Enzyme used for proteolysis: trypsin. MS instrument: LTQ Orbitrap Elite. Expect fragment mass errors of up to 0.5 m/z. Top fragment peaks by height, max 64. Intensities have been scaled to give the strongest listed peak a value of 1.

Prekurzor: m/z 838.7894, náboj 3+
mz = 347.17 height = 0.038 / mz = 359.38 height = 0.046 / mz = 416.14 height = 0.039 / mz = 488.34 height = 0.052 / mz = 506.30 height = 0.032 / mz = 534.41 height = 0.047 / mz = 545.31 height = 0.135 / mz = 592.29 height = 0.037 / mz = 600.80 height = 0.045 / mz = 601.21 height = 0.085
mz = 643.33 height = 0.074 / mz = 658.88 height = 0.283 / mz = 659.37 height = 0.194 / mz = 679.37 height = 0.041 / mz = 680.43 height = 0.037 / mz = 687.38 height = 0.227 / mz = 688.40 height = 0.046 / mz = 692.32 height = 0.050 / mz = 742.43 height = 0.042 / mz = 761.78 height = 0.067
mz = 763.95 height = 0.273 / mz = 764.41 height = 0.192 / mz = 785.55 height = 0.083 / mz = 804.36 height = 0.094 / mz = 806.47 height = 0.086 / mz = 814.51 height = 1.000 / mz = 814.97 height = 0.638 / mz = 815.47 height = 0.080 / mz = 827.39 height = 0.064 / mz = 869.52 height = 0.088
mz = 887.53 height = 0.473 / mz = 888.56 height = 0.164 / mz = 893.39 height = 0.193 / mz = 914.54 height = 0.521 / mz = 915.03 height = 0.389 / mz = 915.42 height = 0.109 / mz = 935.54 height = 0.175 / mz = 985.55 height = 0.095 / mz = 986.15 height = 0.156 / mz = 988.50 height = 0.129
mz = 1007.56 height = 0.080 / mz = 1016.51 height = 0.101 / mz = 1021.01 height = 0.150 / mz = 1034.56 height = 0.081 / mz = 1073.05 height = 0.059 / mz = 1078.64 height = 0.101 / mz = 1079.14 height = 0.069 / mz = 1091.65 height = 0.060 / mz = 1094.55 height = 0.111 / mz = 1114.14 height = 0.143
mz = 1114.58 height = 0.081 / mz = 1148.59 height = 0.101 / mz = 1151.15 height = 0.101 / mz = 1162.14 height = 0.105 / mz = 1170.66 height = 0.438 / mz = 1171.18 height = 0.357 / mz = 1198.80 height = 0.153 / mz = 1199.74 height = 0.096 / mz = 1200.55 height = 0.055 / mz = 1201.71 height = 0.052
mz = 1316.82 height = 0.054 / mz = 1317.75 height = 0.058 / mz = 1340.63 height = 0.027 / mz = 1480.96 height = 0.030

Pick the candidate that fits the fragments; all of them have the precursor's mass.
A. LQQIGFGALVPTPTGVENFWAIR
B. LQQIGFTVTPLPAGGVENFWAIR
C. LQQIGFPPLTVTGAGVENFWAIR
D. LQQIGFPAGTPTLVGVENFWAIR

Candidate B. The b and y ions that match come to 15 for A, 21 for B, 15 for C and 14 for D.

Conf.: 0.99
Peak annotations: 359.38 y3, 545.31 y4, 658.88 y12++, 687.38 b6, 688.40 b6 isotope, 692.32 y5, 763.95 y14++, 806.47 y6, 814.51 y15++, 869.52 b8-H2O, 887.53 b8, 888.56 b8 isotope, 914.54 y17++, 935.54 y7, 985.55 b19++, 988.50 b9 or y18++, 1007.56 y19-H2O++, 1016.51 y19++ or y8-H2O, 1034.56 y8, 1073.05 y20++, 1078.64 b20++, 1091.65 y9, 1114.14 b21++, 1148.59 y10, 1170.66 b22++, 1198.80 b11, 1199.74 b11 isotope, 1316.82 y12, 1480.96 b15